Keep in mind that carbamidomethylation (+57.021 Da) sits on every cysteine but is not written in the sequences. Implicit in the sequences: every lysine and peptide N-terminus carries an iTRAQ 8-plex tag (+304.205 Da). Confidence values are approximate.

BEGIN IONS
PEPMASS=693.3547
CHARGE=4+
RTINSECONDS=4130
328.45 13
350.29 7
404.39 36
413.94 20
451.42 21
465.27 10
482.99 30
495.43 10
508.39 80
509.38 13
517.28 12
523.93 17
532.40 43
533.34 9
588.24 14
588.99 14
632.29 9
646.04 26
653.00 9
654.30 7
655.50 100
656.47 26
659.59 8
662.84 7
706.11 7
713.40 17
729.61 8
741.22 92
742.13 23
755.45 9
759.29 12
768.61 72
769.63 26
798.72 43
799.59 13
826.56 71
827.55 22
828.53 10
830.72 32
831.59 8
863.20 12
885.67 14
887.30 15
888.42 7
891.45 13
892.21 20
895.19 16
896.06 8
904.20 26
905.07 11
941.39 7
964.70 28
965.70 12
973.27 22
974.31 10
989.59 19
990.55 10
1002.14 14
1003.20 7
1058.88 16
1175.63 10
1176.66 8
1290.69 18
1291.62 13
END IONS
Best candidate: VQFM[+15.9949]YGEDPSNAM[+15.9949]PVIFGK (99%)
Modifications: oxidation on M4 and oxidation on M13
Molecular formula: C111[13C]14H192N28[15N]2O36S2
Monoisotopic mass: 2769.3967 Da
Mass error: -2.5 ppm
Intensity explained: 72%
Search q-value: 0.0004
Peaks accounted for:
ion	m/z
y(3)++	328.45
b(1)	404.39
y(1)	451.42
y(6)++	482.99
y(2)	508.39
y(2) iso1	509.38
b(2)	532.40
b(2) iso1	533.34
y(3)	655.50
y(3) iso1	656.47
y(11)++	741.22
y(4)	768.61
y(4) iso1	769.63
y(12)++	798.72
b(4)	826.56
b(4) iso1	827.55
b(12)++	830.72
y(13)++	863.20
y(14)++	891.45
b(13)-H2O++	895.19
b(13)++	904.20
y(6)	964.70
y(6) iso1	965.70
y(15)++	973.27
b(5)	989.59
b(5) iso1	990.55
b(15)++	1002.14
b(16)++	1058.88
b(7)	1175.63
b(7) iso1	1176.66
b(8)	1290.69
b(8) iso1	1291.62

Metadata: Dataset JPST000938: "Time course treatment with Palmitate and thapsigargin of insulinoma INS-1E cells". The biological source of the sample is Rattus rattus. Experimental condition: material: INS-1E insulinoma cells; strain: INS-1E. Protease used: trypsin. MS/MS on LTQ Orbitrap Velos, fragmentation by CID. MS2 resolution: low (0.5 m/z tolerance).